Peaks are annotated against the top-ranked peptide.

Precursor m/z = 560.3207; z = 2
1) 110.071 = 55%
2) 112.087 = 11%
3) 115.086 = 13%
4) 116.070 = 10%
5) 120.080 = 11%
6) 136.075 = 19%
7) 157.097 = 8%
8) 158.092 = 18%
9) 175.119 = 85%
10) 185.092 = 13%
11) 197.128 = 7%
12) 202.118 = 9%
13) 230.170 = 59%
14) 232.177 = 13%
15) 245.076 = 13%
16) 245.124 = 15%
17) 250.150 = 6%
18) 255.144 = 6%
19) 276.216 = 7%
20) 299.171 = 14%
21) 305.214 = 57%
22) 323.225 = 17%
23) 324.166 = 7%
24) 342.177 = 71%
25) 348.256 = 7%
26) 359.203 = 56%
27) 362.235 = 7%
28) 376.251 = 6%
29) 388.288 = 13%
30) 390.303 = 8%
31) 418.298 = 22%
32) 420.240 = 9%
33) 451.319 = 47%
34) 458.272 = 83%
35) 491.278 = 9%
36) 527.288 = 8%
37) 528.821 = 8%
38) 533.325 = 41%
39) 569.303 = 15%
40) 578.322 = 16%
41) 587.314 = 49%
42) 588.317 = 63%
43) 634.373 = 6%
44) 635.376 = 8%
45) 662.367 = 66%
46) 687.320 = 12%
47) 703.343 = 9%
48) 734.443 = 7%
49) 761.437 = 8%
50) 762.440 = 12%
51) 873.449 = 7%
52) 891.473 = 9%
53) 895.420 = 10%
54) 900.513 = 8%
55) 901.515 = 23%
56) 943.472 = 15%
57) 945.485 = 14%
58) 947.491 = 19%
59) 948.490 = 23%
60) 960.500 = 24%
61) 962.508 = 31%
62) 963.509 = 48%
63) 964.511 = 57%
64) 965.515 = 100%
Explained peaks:
m/z 175.12: y1
m/z 458.27: y4
m/z 342.18: y3-NH3
m/z 662.37: b3
m/z 305.21: intact tag
m/z 359.20: y3
m/z 587.31: y5
m/z 533.33: b2
m/z 418.30: b1
m/z 158.09: y1-NH3
m/z 569.30: y5-H2O
m/z 245.12: y2-NH3
m/z 112.09: R-NH3 immonium
m/z 390.30: a1
m/z 761.44: b4
m/z 634.37: a3
Hits:
- [+304.2071]-IDEVPSR (confidence 0.95)
PTMs: a TMTpro tag on the N-terminus
Monoisotopic mass: 1118.6256 Da
Mass error: +1.1 ppm
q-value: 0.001
Taxon: Mus musculus
Order not fixed by the main ion series: P5-S6

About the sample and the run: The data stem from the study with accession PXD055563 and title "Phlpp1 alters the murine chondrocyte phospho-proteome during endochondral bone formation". The sample was taken from Mus musculus. The sample: material: chondrocytes; extract: total protein (unenriched); fraction: 04. The sample was digested using trypsin. MS instrument: Orbitrap Fusion Lumos.